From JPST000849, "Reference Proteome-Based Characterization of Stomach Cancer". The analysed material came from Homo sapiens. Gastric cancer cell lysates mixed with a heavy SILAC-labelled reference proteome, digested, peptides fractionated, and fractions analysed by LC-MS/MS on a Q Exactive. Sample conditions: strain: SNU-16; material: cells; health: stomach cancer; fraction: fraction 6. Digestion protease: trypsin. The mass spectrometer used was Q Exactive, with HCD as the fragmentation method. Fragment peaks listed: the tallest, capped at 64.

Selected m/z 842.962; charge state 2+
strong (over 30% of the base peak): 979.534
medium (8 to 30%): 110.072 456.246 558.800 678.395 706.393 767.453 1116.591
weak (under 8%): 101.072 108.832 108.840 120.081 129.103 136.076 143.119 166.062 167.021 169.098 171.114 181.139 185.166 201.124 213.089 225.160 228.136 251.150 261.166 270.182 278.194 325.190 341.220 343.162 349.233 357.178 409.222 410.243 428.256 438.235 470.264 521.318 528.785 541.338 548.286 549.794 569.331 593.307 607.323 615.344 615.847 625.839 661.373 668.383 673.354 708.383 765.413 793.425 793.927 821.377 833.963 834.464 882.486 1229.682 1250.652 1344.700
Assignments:
* 110.072 = imm(H)
* 120.081 = imm(F)
* 129.103 = a2
* 143.119 = GL-CO internal
* 169.098 = AP internal
* 171.114 = GL internal
* 181.139 = y1
* 213.089 = PD internal
* 251.150 = LH internal
* 261.166 = y2-NH3
* 270.182 = b3
* 278.194 = y2
* 341.220 = b4
* 349.233 = y3
* 357.178 = GLAD internal
* 438.235 = b5-H2O
* 456.246 = b5
* 521.318 = y5
* 541.338 = a6
* 549.794 = y10-H2O^2
* 558.800 = y10^2
* 569.331 = b6
* 615.344 = y11^2
* 615.847 = y11^2 M+1
* 668.383 = y6
* 678.395 = a7
* 706.393 = b7
* 708.383 = y13^2
* 767.453 = y7
* 793.425 = y15^2
* 793.927 = y15^2 M+1
* 833.963 = precursor-H2O^2
* 882.486 = y8
* 979.534 = y9
* 1116.591 = y10
* 1229.682 = y11
* 1344.700 = y12
Interpretation: VGLADLHPDVFATAPR[Label:13C(6)]
ID confidence: very strong
Runners-up: none
Modified residues: a heavy SILAC label on R16
Calculated monoisotopic mass: 1683.9040 Da
Cleavages seen: 13 of 15
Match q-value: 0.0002
Organism: Homo sapiens
Precursor neutral mass: 1683.909 Da
Stretches of unproven order: G2-L3, A12-T13